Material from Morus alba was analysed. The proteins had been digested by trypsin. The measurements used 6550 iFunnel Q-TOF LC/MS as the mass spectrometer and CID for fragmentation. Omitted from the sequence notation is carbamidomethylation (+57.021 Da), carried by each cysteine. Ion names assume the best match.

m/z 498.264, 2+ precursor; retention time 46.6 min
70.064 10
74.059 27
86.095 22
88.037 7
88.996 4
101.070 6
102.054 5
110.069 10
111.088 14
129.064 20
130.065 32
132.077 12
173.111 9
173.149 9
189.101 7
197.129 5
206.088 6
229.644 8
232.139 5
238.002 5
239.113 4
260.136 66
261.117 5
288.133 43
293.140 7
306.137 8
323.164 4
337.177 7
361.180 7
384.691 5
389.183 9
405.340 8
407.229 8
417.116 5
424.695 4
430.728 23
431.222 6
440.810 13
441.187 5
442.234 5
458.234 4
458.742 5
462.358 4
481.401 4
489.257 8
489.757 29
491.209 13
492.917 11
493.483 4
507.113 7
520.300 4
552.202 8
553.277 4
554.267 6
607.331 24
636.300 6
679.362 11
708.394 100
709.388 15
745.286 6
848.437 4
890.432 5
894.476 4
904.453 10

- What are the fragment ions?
  immonium P 70.064
a1 74.059
immonium L/I 86.095
b2 288.133
b3 389.183
y3 407.229
prec-H2O 2+ 489.257
y6 708.394
y7 894.476

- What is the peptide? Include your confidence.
  TWTSLPYK
Probability: 85%

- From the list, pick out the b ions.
  b2 and b3.

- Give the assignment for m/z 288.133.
  The peak at m/z 288.133 belongs to b2, i.e. the first 2 residues (TW), charge 1+.

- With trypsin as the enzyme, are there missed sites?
  No, none.

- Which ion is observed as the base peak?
  The annotation at m/z 708.394 is y6, which stands for the last 6 residues (TSLPYK), charge 1+.